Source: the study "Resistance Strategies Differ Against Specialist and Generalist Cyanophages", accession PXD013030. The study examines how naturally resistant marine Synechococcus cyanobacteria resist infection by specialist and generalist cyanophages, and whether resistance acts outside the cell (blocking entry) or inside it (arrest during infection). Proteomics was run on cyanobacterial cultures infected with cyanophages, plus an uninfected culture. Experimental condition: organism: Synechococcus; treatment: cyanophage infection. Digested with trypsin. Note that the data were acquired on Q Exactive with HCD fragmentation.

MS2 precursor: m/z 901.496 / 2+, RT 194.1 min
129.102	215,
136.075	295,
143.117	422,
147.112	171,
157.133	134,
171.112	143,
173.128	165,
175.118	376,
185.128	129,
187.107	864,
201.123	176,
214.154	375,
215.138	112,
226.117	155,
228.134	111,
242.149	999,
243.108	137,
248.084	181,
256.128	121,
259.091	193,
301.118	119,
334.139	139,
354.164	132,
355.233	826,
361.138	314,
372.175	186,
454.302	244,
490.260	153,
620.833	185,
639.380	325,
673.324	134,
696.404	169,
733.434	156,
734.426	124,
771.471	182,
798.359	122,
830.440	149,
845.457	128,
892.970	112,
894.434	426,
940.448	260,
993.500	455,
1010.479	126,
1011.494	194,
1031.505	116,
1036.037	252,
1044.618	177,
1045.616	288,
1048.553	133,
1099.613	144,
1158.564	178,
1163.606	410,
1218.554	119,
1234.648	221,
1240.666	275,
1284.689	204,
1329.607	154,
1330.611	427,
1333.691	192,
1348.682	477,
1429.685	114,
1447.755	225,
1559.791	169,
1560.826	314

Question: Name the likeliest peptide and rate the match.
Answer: [Carbamidomethyl]-IALVNAGIVGM[Oxidation]TVSEVR
Reliability: high, 90%
Close rivals: nothing close

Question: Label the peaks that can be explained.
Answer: 175.118: y1, 490.260: y4, 894.434: y8, 993.500: y9, 1163.606: y11, 1234.648: y12, 1348.682: y13, 1447.755: y14, 1560.826: y15, 171.112: b1, 242.149: b2, 355.233: b3, 454.302: b4, 639.380: b6, 696.404: b7, 1099.613: y11-CH4SO, 1284.689: y13-CH4SO, 143.117: a1, 214.154: a2, 157.133: int. AL-CO, 173.128: int. TV-CO, 185.128: int. AL, 187.107: int. VS, 201.123: int. TV, 243.108: int. NAG